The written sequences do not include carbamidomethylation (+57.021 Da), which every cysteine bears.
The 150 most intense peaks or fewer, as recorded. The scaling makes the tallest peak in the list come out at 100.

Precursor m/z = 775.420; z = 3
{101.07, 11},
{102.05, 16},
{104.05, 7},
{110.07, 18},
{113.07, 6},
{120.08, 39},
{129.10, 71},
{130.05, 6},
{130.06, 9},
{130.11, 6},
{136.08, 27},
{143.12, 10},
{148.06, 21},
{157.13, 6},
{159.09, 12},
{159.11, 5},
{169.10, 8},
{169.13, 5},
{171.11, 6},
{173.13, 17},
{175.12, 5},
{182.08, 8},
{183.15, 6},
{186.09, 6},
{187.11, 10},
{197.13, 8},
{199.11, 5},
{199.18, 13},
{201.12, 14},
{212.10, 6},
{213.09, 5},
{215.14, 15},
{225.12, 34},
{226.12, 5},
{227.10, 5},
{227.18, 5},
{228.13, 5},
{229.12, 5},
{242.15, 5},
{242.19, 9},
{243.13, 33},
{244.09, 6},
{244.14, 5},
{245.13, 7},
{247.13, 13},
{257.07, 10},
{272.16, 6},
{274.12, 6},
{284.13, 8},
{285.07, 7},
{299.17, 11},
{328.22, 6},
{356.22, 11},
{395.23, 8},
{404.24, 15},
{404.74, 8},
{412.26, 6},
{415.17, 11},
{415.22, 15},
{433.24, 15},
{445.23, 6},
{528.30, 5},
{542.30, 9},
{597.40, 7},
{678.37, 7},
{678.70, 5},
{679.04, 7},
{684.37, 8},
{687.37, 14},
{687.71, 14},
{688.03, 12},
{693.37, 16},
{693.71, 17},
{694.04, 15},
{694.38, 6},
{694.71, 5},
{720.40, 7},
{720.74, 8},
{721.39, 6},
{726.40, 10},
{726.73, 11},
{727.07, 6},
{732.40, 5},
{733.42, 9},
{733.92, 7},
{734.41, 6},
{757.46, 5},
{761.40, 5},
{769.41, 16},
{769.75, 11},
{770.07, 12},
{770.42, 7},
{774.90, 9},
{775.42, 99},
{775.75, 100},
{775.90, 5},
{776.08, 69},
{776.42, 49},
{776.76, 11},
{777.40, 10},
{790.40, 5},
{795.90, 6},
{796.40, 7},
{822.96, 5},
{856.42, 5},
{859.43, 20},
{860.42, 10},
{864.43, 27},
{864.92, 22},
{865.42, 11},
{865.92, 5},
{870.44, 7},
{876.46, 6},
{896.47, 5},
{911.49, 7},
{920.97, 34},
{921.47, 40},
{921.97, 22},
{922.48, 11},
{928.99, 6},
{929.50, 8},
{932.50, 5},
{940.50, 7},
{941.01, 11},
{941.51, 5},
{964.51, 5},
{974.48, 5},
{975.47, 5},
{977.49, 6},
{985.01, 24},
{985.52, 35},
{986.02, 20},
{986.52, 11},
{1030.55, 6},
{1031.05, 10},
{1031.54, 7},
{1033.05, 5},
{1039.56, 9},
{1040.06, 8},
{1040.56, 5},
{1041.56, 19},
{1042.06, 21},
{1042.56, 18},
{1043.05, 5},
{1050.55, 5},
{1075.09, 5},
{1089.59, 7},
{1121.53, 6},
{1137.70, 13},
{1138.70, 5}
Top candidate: [Acetyl]-SILKIHAREIFDSRGNPTVE
Certainty: 99%
PTMs: acetylation on the N-terminus | Calculated monoisotopic mass: 2323.2284 Da | Share of listed intensity explained: 55% | Bond coverage: 11 of 19 | Source protein: Alpha-enolase (ENO1, P06733) | Protein positions: 2-21 | Precursor neutral mass: 2323.238 Da
Ions assigned:
a1	102.05
immonium H	110.07
immonium F	120.08
b1	130.05
y1	148.06
a2	215.14
b2-H2O	225.12
y2-H2O	229.12
b2	243.13
b2 isotope	244.14
y2	247.13
a3	328.22
b3	356.22
y4	445.23
b5	597.40
y18(3+)	694.71
b12(2+)	733.42
p-H2O(3+)	769.41
p-H2O(3+) isotope	769.75
p(3+)	775.42
p(3+) isotope	775.75
p(3+) 2nd isotope	776.08
p(3+) 3rd isotope	776.42
y14(2+)	795.90
y14(2+) isotope	796.40
y8	859.43
y15(2+)	864.43
y15(2+) isotope	864.92
y15(2+) 2nd isotope	865.42
y15(2+) 3rd isotope	865.92
y16(2+)	920.97
y16(2+) isotope	921.47
y16(2+) 2nd isotope	921.97
y16(2+) 3rd isotope	922.48
b16(2+)	940.50
b16(2+) isotope	941.01
b16(2+) 2nd isotope	941.51
y17(2+)	985.01
y17(2+) isotope	985.52
y17(2+) 2nd isotope	986.02
y17(2+) 3rd isotope	986.52
b18-H2O(2+)	1030.55
b18-NH3(2+)	1031.05
y18-NH3(2+)	1033.05
b18(2+)	1039.56
b18(2+) isotope	1040.06
b18(2+) 2nd isotope	1040.56
y18(2+)	1041.56
y18(2+) isotope	1042.06
y18(2+) 2nd isotope	1042.56
y18(2+) 3rd isotope	1043.05
y19-NH3(2+)	1089.59
y10	1121.53

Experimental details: This sample is of Homo sapiens origin. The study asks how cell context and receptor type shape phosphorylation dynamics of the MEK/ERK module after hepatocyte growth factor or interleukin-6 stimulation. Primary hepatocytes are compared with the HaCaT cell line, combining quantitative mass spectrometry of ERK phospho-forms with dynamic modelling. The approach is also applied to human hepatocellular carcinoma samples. Fragmentation mode: HCD.